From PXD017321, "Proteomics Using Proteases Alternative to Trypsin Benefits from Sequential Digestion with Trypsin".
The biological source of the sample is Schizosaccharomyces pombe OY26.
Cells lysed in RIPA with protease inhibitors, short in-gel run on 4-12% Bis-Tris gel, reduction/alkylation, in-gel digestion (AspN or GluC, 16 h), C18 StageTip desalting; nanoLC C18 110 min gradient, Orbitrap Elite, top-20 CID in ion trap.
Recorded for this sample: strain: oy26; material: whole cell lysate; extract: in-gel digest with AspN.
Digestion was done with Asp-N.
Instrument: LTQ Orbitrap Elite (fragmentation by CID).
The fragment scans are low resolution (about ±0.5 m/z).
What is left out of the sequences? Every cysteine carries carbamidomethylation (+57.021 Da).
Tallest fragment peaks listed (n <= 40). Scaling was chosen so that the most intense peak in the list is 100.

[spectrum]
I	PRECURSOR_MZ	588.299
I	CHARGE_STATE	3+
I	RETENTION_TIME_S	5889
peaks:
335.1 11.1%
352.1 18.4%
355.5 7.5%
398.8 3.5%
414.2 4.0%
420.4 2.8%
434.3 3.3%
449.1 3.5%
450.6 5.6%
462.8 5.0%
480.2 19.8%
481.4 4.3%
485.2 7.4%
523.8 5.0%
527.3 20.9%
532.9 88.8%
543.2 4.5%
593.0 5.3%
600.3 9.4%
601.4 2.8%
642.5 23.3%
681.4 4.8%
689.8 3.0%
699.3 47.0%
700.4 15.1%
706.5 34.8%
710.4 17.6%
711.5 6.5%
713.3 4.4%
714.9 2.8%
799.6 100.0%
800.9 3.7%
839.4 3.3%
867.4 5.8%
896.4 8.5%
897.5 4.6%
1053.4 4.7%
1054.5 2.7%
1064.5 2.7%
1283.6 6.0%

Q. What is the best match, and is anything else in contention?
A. DKAAVDVPAGEMVKWF - confident

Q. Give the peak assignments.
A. 799.6 b(15)^2; 532.9 y(9)^2; 699.3 b(7); 706.5 b(14)^2; 642.5 b(13)^2; 527.3 b(11)^2; 480.2 y(3); 352.1 y(2); 710.4 y(5); 700.4 b(7) iso1; 335.1 y(2)-NH3; 600.3 b(6); 896.4 y(7); 485.2 b(5); 711.5 y(5) iso1; 1283.6 b(13); 867.4 b(9); 593.0 b(12)^2; 462.8 b(10)^2; 523.8 y(9)-H2O^2; 681.4 b(7)-H2O; 1053.4 b(11); 897.5 y(7) iso1; 481.4 y(3) iso1; 398.8 b(8)^2; 434.3 b(9)^2; 839.4 y(6); 420.4 y(6)^2; 601.4 b(6) iso1; 1064.5 y(9); 1054.5 b(11) iso1